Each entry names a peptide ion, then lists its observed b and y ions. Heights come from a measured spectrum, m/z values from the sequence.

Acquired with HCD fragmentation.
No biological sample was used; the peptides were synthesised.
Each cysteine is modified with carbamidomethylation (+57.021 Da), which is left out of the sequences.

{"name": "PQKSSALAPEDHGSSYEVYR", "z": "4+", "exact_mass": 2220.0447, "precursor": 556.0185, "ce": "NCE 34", "mz_array": [719.815, 755.334, 960.442, 480.213, 549.254, 606.768, 437.251, 338.182, 566.293, 226.119, 175.119, 599.315, 903.421, 816.389, 729.357, 354.214, 1097.501, 356.703, 712.399, 300.161, 1212.528, 783.436, 441.246, 703.339, 392.222, 811.876, 1341.571, 942.442, 934.427, 847.394, 1438.623], "intensity_array": [100, 29, 28, 20, 18, 17, 16, 14, 14, 13, 11, 11, 10, 9, 8, 7, 6, 5, 5, 4, 4, 4, 3, 3, 3, 3, 2, 2, 2, 1, 1], "ion": ["y12(2+)", "y13(2+)", "y8", "y12(3+)", "y9(2+)", "y10(2+)", "y3", "y2", "y4", "b2", "y1", "b6", "y7", "y6", "y5", "b3", "y9", "b7(2+)", "b7", "b6(2+)", "y10", "b8", "b4", "b14(2+)", "b8(2+)", "y14(2+)", "y11", "b18(2+)", "y17(2+)", "y15(2+)", "y12"]}

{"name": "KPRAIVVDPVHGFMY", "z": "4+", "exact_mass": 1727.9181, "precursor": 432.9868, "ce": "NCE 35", "mz_array": [182.081, 423.919, 635.375, 404.912, 440.274, 333.227, 488.801, 879.541, 538.335, 606.864, 665.446, 1075.662, 382.761, 566.377, 283.692, 708.909, 764.514, 472.942], "intensity_array": [100, 31, 25, 19, 17, 17, 14, 11, 10, 9, 8, 7, 7, 6, 4, 3, 2, 2], "ion": ["y1", "b12(3+)", "b12(2+)", "b11(3+)", "b8(2+)", "b6(2+)", "b9(2+)", "b8", "b10(2+)", "b11(2+)", "b6", "b10", "b7(2+)", "b5", "b5(2+)", "b13(2+)", "b7", "b13(3+)"]}

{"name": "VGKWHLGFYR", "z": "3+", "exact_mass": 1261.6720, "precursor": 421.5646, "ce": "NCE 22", "mz_array": [582.309, 542.272, 553.798, 489.751, 361.211, 655.356, 608.330, 304.669, 328.182, 485.251, 157.097, 792.415, 396.711, 389.722, 978.494, 338.182, 175.119, 463.256, 544.787, 285.192, 471.271], "intensity_array": [100, 31, 13, 12, 11, 10, 10, 8, 6, 4, 4, 3, 3, 2, 2, 1, 1, 1, 1, 1, 1], "ion": ["y9(2+)", "y4", "y8(2+)", "y7(2+)", "b6(2+)", "y5", "b5", "b5(2+)", "y5(2+)", "y3", "b2", "y6", "y6(2+)", "b7(2+)", "y7", "y2", "y1", "b8(2+)", "b9(2+)", "b3", "b4"]}

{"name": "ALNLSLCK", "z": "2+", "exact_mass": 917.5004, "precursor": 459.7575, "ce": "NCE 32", "mz_array": [307.143, 734.387, 507.260, 185.128, 620.344, 420.228, 299.171, 147.113, 847.471, 412.255, 424.239, 310.675, 499.287, 367.697], "intensity_array": [100, 97, 85, 60, 40, 37, 31, 13, 5, 1, 1, 1, 1, 1], "ion": ["y2", "y6", "y4", "b2", "y5", "y3", "b3", "y1", "y7", "b4", "y7(2+)", "y5(2+)", "b5", "y6(2+)"]}

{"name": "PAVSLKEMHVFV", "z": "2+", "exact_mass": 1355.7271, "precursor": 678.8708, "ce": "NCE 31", "mz_array": [546.797, 169.097, 497.263, 268.166, 265.155, 620.331, 993.519, 1089.576, 1092.587, 889.460, 594.826, 355.198, 468.282, 1188.645, 501.282, 856.460, 761.365, 1002.544, 1259.682, 632.323, 596.377, 630.344, 725.419], "intensity_array": [100, 98, 88, 39, 36, 35, 26, 24, 19, 19, 16, 15, 12, 10, 10, 8, 6, 6, 3, 3, 3, 2, 2], "ion": ["b10(2+)", "b2", "b9(2+)", "b3", "y2", "b11(2+)", "b9", "y9", "b10", "y7", "y10(2+)", "b4", "b5", "y10", "y4", "b8", "y6", "y8", "y11", "y5", "b6", "y11(2+)", "b7"]}

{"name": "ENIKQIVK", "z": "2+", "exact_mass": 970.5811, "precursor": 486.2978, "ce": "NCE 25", "mz_array": [147.113, 615.419, 825.483, 244.093, 421.777, 728.503, 487.324, 726.414, 246.181, 613.330, 357.177, 359.265, 364.755, 363.711, 485.272], "intensity_array": [100, 78, 55, 53, 51, 50, 43, 43, 40, 16, 16, 14, 9, 5, 2], "ion": ["y1", "y5", "b7", "b2", "y7(2+)", "y6", "y4", "b6", "y2", "b5", "b3", "y3", "y6(2+)", "b6(2+)", "b4"]}

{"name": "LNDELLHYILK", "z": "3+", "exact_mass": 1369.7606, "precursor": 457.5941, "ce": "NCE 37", "mz_array": [147.113, 260.197, 673.403, 536.344, 786.487, 373.281, 337.205, 472.204, 228.134, 899.571, 393.747, 585.288, 450.289, 998.494, 343.161, 1028.614, 629.346, 572.324, 514.811, 1143.641, 835.431, 556.293, 418.219], "intensity_array": [100, 78, 65, 60, 35, 30, 23, 18, 17, 14, 13, 6, 6, 6, 5, 5, 3, 3, 3, 2, 2, 2, 1], "ion": ["y1", "y2", "y5", "y4", "y6", "y3", "y5(2+)", "b4", "b2", "y7", "y6(2+)", "b5", "y7(2+)", "b8", "b3", "y8", "y10(2+)", "y9(2+)", "y8(2+)", "y9", "b7", "b9(2+)", "b7(2+)"]}